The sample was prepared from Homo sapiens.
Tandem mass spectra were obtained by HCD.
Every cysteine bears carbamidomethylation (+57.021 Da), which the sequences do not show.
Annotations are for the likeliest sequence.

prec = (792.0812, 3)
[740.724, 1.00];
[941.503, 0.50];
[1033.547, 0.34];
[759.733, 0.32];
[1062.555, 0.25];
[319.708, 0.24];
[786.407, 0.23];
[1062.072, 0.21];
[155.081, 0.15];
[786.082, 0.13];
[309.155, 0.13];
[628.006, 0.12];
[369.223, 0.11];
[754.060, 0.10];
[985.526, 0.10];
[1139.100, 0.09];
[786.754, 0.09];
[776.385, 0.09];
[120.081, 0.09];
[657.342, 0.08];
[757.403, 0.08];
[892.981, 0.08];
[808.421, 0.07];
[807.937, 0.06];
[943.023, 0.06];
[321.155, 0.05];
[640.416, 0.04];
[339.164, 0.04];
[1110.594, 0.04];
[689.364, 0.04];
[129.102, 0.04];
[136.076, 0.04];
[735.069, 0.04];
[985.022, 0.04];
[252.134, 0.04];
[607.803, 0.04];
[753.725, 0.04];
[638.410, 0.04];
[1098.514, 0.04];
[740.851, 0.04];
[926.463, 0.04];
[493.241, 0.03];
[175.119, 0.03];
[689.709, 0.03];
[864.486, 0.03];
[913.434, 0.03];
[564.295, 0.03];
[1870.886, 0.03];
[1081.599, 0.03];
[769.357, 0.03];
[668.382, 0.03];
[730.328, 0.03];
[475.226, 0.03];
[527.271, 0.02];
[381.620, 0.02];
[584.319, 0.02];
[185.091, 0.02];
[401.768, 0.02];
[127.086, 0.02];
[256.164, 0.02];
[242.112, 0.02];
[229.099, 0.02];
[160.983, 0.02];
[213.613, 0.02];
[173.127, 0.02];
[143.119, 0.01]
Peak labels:
- y1, 175.119
- y3, 369.223
- y5, 638.410
- y5^2+, 319.708
- y10^2+, 564.295
- y11^2+, 607.803
- y12^2+, 657.342
- y14^2+, 757.403
- y15^2+, 807.937
- y17^2+, 892.981
- y18^2+, 941.503
- y19^2+, 985.022
- y20^2+, 1033.547
- y21^2+, 1062.072
- y22^2+, 1110.594
- y22^3+, 740.724
- y23^2+, 1139.100
- y23^3+, 759.733
- b2, 155.081
- b3, 252.134
- b4, 309.155
- b6, 493.241
- y9-17^2+, 527.271
- b6-18, 475.226
- a2, 127.086
- prec-18^3+, 786.082
- prec-17^3+, 786.407
- internal PS, 185.091
- internal GPS, 242.112
- internal PGPS, 339.164
Ranked matches:
- PGPGPSPGLTSIVSGTSEDLRPPR (very strong)
Modifications: none | Elemental formula: C102H168N30O35 | Calculated mass: 2373.2288 Da | Intensity explained: 71% | Cleavages seen: 15 of 23 | Species: Homo sapiens | Observed mass: 2373.222 Da | Order not shown by the fragments: G8-L9, S11-I12, G15-D19, L20-R21